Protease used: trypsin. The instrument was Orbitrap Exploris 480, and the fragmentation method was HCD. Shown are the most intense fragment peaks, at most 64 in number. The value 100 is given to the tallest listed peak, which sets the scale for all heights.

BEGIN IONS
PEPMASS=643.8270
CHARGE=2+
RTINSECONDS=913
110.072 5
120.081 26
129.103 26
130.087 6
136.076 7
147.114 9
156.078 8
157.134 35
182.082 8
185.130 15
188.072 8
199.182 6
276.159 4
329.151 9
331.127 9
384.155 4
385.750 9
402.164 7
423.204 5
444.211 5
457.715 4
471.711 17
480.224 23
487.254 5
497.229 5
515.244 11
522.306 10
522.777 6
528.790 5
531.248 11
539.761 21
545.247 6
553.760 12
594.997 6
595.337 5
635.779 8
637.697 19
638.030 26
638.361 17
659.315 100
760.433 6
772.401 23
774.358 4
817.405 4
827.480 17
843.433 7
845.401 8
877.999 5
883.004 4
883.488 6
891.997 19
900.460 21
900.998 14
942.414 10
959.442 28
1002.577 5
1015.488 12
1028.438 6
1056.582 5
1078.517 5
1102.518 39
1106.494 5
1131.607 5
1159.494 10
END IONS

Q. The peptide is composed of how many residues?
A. The peptide has 13 residues.

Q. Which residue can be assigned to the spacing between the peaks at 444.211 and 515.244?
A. Gap 71.033: alanine (A), residue mass 71.037.

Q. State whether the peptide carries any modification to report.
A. No.

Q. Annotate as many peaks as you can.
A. 659.315 [y6]; 772.401 [y7]; 843.433 [y8]; 900.460 [y9]; 1015.488 [y10]; 1102.518 [y11]; 185.130 [b2]; 444.211 [b5]; 515.244 [b6]; 157.134 [a2]; 487.254 [a6]; 331.127 [int(SNE)]

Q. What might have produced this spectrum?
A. {"AISDGALPSNEGR": "high, 99%"}

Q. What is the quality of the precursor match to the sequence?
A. With a calculated m/z of 643.8204, the error comes to +10.3 ppm.